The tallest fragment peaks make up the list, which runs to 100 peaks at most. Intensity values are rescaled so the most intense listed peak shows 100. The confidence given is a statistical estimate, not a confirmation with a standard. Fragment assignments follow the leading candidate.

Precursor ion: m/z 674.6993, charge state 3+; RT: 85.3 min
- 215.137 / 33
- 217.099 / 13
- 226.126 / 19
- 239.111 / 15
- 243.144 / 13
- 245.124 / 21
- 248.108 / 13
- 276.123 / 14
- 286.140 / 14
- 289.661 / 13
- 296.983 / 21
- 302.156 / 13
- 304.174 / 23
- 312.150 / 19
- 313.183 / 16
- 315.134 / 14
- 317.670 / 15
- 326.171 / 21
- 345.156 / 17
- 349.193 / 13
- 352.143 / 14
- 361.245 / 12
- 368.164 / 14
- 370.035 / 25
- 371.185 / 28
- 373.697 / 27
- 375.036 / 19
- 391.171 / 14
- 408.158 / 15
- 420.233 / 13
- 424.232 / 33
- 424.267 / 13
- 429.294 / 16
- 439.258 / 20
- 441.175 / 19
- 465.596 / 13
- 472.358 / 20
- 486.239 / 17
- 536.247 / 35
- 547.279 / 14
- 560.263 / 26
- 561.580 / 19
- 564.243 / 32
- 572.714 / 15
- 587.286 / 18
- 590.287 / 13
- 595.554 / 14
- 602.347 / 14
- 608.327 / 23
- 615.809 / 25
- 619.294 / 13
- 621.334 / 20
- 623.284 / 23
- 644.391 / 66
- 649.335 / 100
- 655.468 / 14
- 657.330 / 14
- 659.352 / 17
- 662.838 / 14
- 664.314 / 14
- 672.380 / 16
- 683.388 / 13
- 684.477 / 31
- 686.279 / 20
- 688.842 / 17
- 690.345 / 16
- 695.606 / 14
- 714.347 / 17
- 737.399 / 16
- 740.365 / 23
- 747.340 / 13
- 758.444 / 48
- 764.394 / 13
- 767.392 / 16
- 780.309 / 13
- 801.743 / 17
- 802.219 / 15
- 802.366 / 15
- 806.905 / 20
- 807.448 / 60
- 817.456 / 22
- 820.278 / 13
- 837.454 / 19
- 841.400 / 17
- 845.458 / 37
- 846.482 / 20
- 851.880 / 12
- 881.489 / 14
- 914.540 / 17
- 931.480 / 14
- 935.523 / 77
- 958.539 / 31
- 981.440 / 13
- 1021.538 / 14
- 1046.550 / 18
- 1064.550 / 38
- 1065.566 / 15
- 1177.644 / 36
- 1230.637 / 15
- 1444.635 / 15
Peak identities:
mz,ion
286.140,int(GDI)
373.697,b6 2+
408.158,int(EMF)
472.358,y4
608.327,b10 2+
644.391,y6
649.335,b5
807.448,y7
817.456,a7
845.458,b7
935.523,y8
958.539,b8
1046.550,y9-H2O
1064.550,y9
1177.644,y10
Best candidate: LKEMFPVIEQYGDILVK
Estimated confidence: 0.99
PTMs: none | Monoisotopic mass: 2021.0907 Da | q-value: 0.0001 | From protein: Cytochrome P450 3A (Cyp3a23-3a1, Q06884) | Location: 142-158 | Measured neutral mass: 2021.076 Da

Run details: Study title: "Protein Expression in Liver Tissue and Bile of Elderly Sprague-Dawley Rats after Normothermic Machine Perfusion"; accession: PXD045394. Origin (species): Rattus norvegicus. Sample details: strain: Sprague-Dawley; material: liver tissue. The proteins were cleaved with trypsin. These spectra were measured on impact II.